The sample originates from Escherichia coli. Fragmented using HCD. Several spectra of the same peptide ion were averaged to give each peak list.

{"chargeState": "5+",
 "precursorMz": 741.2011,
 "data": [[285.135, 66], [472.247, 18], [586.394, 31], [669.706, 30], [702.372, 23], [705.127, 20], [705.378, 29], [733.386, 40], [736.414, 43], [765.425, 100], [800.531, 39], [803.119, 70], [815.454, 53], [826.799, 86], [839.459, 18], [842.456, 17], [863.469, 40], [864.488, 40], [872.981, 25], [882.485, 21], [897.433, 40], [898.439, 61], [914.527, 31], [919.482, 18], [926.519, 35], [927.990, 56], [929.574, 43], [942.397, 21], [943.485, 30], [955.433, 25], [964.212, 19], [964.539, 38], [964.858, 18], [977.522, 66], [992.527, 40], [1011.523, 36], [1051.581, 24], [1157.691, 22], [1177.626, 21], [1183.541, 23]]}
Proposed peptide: DVPTNEGVLGEIALSSLPRIEQIFVNAPAGWRPR
Conf.: 90%
Next best: none in contention
Mods: none
Calculated monoisotopic mass: 3700.9689 Da
Bonds covered: 9 of 33
Source protein: Glutamate synthase [NADPH] large chain (gltB, P09831)
Fragment matches:
* 765.425 = y20+++
* 826.799 = y22+++
* 803.119 = y21+++
* 736.414 = y19+++
* 864.488 = y23+++
* 964.539 = y26+++ isotope
* 926.519 = y25+++
* 669.706 = y17+++
* 1051.581 = y18-H2O++
* 964.212 = y26+++
* 839.459 = y7+
* 964.858 = y26+++ 2nd isotope